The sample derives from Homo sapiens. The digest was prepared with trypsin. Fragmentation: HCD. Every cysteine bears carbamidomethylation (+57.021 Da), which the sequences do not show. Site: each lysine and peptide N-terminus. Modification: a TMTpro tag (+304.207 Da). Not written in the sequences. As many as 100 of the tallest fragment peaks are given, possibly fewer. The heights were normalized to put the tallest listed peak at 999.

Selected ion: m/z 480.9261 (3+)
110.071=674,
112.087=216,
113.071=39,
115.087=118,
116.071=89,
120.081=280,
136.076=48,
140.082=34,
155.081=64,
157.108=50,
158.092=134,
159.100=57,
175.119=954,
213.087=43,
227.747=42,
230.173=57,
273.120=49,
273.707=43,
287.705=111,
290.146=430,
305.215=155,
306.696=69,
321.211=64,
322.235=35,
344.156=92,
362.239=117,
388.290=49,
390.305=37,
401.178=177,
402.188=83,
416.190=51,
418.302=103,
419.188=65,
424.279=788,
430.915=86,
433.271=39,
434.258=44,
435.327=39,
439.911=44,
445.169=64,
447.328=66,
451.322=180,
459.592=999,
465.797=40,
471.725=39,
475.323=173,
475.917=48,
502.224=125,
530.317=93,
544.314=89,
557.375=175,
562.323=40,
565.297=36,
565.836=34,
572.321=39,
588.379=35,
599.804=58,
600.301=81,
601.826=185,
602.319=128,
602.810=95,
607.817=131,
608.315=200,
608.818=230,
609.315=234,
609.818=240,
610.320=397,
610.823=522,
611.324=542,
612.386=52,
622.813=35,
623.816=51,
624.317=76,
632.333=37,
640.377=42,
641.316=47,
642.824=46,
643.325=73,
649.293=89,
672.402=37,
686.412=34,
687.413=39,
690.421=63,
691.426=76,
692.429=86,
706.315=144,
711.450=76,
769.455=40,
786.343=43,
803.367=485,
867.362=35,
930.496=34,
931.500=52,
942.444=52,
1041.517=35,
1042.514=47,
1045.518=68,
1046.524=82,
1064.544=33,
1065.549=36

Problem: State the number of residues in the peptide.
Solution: The peptide has 9 residues.

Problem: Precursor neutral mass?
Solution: Computed: 1439.756 Da. Method: (m/z − 1.00728) × 3.

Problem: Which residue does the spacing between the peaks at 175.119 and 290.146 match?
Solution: Observed 115.027, residue mass 115.027, matched to aspartate (D).

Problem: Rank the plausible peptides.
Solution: LRPGFM[Oxidation]EDR, confident

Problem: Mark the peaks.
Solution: 112.09 [imm R-NH3], 120.08 [imm F], 157.11 [y1-H2O], 158.09 [y1-NH3], 175.12 [y1], 273.12 [y2-NH3], 287.71 [b2++], 290.15 [y2], 305.22 [intact tag], 390.31 [a1], 401.18 [y3-H2O], 418.30 [b1], 419.19 [y3], 459.59 [parent-CH4SO+++], 502.22 [y4-CH4SO], 557.38 [b2-NH3], 649.29 [y5-CH4SO], 706.32 [y6-CH4SO], 711.45 [b4-NH3], 803.37 [y7-CH4SO], 867.36 [y7]